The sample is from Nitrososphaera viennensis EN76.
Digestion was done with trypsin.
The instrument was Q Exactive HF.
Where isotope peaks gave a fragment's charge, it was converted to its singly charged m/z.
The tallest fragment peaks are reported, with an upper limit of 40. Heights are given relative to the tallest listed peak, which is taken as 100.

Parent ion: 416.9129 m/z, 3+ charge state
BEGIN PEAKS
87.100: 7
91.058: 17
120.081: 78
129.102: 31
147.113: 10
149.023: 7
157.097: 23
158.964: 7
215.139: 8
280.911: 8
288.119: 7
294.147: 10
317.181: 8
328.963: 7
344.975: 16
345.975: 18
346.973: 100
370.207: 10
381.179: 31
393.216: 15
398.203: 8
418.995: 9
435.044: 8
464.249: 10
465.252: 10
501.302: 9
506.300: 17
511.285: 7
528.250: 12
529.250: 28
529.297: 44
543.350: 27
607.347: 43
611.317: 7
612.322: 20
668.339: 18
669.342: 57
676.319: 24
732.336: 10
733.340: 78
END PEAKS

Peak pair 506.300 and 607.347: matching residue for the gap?
Peak-to-peak difference 101.047; matches threonine (T), residue mass 101.048.

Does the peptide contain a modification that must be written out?
Yes. To report: oxidation on M9.

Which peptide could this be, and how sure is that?
1. KTADILTLM[Oxidation]VK	99%

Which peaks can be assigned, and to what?
b5 = 529.297 | y5 = 607.347 | y1-18 = 129.102 | y5-64 = 543.350 | y4 = 506.300 | y3 = 393.216 | y1 = 147.113 | a5 = 501.302 | b4-18 = 398.203 | b5-18 = 511.285

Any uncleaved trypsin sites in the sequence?
1 altogether: after K1.

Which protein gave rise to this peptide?
ABC uptake transporter, substrate-binding protein (NVIE_028050, A0A060HUG7), residues 183 to 193.